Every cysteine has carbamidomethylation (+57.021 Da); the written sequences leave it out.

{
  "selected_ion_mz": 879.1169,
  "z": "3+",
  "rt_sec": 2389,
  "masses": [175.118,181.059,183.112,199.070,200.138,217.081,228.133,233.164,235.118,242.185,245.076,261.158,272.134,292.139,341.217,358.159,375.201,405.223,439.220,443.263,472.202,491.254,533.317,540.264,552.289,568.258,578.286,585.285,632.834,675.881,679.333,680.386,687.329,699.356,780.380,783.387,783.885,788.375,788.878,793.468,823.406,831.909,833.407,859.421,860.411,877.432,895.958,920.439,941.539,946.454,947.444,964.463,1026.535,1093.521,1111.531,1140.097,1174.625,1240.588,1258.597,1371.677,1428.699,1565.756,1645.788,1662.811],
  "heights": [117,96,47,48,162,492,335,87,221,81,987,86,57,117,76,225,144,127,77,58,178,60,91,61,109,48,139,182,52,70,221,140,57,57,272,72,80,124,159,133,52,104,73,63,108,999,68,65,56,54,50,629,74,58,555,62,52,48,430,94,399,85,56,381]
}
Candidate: DELNLFLKPHGLFFSPTTSTTNR
Match probability: 0.99
Precursor error: -5.8 ppm
Bond coverage: 18 of 22
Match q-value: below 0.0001
Precursor neutral mass: 2634.329 Da
Ion assignments: 175.12 y_1; 200.14 internal-LN-CO; 217.08 a_2; 228.13 internal-LN; 233.16 internal-LF-CO; 235.12 internal-PH; 242.19 internal-LK; 245.08 b_2; 261.16 internal-LF; 272.13 y_2-NH3; 292.14 internal-PHG; 341.22 internal-LNL; 358.16 b_3; 375.20 internal-NLF; 405.22 internal-PHGL; 439.22 y_8^2; 472.20 b_4; 491.25 y_4; 552.29 internal-PHGLF; 568.26 b_5-NH3; 578.29 y_5; 585.29 b_5; 632.83 b_11^2; 679.33 y_6; 699.36 internal-PHGLFF; 780.38 y_7; 783.39 y_14^2; 783.89 y_14^2+i; 831.91 y_15^2; 859.42 y_8-H2O; 860.41 y_8-NH3; 877.43 y_8; 895.96 y_16^2; 946.45 y_9-H2O; 947.44 y_9-NH3; 964.46 y_9; 1093.52 y_10-H2O; 1111.53 y_10; 1240.59 y_11-H2O; 1258.60 y_11; 1371.68 y_12; 1428.70 y_13; 1565.76 y_14; 1645.79 y_15-NH3; 1662.81 y_15

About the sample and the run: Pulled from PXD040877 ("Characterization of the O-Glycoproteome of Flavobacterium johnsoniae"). Taxon: Flavobacterium johnsoniae UW101. Experimental condition: strain: UW101; material: soluble fraction; extract: SDS-PAGE gel bands, trypsin digest. Enzyme: trypsin. The measurements were made on Orbitrap Fusion Lumos.